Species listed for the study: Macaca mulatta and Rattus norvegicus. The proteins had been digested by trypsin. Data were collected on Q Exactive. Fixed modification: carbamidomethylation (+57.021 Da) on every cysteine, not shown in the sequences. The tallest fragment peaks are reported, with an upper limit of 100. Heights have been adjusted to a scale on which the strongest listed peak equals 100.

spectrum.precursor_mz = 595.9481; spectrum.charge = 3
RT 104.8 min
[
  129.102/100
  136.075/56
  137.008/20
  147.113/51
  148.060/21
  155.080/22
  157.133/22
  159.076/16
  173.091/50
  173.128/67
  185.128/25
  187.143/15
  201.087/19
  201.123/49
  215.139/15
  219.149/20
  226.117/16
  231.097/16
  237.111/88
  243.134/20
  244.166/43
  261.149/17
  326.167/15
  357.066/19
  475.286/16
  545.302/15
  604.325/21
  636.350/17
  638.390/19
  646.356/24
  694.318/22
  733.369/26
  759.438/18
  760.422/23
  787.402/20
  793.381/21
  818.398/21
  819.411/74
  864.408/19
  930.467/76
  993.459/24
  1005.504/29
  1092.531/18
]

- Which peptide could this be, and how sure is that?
  1) AEDQHLVEMEETLNK	99%

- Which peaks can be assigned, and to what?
  - y1-H2O+, 129.102
- y1+, 147.113
- a2+, 173.091
- b2+, 201.087
- y4+, 475.286
- y5+, 604.325
- b6+, 694.318
- y6+, 733.369
- b7+, 793.381
- y7+, 864.408
- y8+, 993.459
- y9+, 1092.531

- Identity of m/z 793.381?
  That's b7+ at m/z 793.381, in other words the first 7 residues (AEDQHLV), charge 1+.

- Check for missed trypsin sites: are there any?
  Missed sites: 0.

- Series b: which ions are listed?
  b2, b6 and b7.

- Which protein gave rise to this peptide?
  CAP-Gly domain containing linker protein 1 (CLIP1, F6T4A4, Macaca mulatta), residues 720 to 734; number of other genes with the same peptide: 1.